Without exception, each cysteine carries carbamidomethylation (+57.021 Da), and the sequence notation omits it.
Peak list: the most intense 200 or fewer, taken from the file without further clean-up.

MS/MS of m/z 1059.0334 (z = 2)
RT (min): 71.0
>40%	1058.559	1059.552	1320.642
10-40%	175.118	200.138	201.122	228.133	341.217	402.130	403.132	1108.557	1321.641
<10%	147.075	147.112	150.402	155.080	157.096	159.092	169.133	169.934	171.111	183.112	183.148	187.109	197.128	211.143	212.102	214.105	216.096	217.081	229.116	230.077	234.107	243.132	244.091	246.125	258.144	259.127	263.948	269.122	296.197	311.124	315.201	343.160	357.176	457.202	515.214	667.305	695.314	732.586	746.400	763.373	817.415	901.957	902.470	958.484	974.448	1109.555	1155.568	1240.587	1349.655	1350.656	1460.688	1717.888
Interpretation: NLLNDNIPDSERIFELSQ
Posterior probability: 0.90
Modifications: none; Monoisotopic mass: 2116.0437 Da; Intensity explained: 45%; Bond coverage: 6 of 17; Protein match: Uncharacterized protein (PTTT1_LOCUS7440, A0A8J9X1S2); Taxon: Phaeodactylum tricornutum; Precursor neutral mass: 2116.052 Da; Order not shown by the fragments: N1-L2, N4-I7, P8-D9, S10-L16
Annotated peaks: 147.075 (y1) | 183.112 (int LS-H2O) | 183.148 (int IP-CO) | 200.138 (a2) | 201.122 (int LS) | 211.143 (int IP) | 216.096 (y2-H2O) | 217.081 (y2-NH3) | 228.133 (b2) | 230.077 (int ND) | 234.107 (y2) | 243.132 (int EL) | 341.217 (b3) | 343.160 (int LND) | 457.202 (int LNDN) | 667.305 (b6-NH3) | 1108.557 (y9) | 1109.555 (y9 iso1) | 1320.642 (y11) | 1321.641 (y11 iso1)

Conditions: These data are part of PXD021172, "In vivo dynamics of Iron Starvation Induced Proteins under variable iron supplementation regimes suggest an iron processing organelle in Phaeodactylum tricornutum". This one is from Phaeodactylum tricornutum. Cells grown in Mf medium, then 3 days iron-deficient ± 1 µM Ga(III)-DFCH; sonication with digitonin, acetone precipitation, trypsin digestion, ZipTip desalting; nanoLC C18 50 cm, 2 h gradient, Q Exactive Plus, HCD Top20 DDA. Recorded for this sample: material: cells. The enzyme used for digestion was trypsin. The instrument was Q Exactive Plus.